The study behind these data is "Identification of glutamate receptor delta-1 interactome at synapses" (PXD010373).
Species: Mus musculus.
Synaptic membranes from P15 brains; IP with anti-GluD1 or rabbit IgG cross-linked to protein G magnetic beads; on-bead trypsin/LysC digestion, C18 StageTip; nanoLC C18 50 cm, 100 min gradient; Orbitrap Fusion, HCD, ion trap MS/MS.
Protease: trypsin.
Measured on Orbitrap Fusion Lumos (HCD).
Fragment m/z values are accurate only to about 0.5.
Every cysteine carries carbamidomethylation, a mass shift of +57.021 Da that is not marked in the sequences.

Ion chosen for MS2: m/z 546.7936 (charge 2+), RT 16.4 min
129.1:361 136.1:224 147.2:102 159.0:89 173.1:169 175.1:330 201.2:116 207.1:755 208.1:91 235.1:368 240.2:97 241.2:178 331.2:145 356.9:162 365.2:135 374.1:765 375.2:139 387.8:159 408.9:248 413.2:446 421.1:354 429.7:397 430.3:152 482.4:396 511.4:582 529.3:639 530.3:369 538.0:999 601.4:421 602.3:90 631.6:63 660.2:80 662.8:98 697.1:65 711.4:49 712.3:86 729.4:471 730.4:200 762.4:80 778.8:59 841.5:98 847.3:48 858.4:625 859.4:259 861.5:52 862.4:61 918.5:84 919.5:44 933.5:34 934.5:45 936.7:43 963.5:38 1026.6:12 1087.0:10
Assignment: AYEQANKIR
P(correct): 99%
Chemical formula: C47H77N15O15 | Monoisotopic mass: 1091.5724 Da | Precursor mass error: +0.3 ppm | Matched intensity: 55% | Bond coverage: 6 of 8 | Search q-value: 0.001 | Organism: Mus musculus | Precursor neutral mass: 1091.573 Da
Annotation:
m/z 136.1: immonium Y
m/z 175.1: y1
m/z 207.1: a2
m/z 235.1: b2
m/z 365.2: y6 2+
m/z 429.7: y7 2+
m/z 511.4: y8 2+
m/z 530.3: y4
m/z 538.0: precursor-H2O 2+
m/z 601.4: y5
m/z 602.3: y5 13C
m/z 660.2: b6-NH3
m/z 711.4: y6-H2O
m/z 712.3: y6-NH3
m/z 729.4: y6
m/z 730.4: y6 13C
m/z 841.5: y7-NH3
m/z 858.4: y7
m/z 859.4: y7 13C
m/z 918.5: b8
m/z 919.5: b8 13C